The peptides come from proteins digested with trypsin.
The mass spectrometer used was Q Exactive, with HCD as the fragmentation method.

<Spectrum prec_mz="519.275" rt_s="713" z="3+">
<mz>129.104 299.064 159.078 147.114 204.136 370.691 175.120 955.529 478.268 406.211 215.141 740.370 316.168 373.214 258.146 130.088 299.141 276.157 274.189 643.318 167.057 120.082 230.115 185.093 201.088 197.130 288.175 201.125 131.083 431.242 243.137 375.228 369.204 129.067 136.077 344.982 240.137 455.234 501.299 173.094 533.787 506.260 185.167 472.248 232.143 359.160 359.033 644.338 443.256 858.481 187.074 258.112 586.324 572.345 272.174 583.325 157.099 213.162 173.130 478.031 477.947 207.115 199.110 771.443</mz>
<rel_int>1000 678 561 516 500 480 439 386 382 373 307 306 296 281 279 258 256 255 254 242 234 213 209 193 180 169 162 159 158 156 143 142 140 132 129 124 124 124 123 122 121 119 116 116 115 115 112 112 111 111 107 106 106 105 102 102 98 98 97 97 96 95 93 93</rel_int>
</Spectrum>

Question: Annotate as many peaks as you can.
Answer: y1-H2O (129.104) | y1-NH3 (130.088) | a2 (131.083) | y1 (147.114) | b2 (159.078) | b3 (230.115) | GAE internal (258.112) | y2-H2O (258.146) | y2 (276.157) | b4 (359.160) | y3 (373.214) | b5 (472.248) | y9^2+ (478.268) | y10-H2O^2+ (533.787) | y5 (572.345) | PSAQAK internal (583.325) | y7 (771.443) | y8 (858.481) | y9 (955.529)

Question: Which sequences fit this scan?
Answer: TGAEIEPSAQAKPEK - 99%

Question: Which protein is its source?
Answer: G-protein coupled receptor-associated sorting protein 2 (GPRASP2, Q96D09), residues 2 to 16.

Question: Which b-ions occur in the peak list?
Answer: b2, b3, b4 and b5.

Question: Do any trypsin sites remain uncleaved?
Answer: Zero.

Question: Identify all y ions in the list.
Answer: y1, y2, y3, y5, y7, y8 and y9.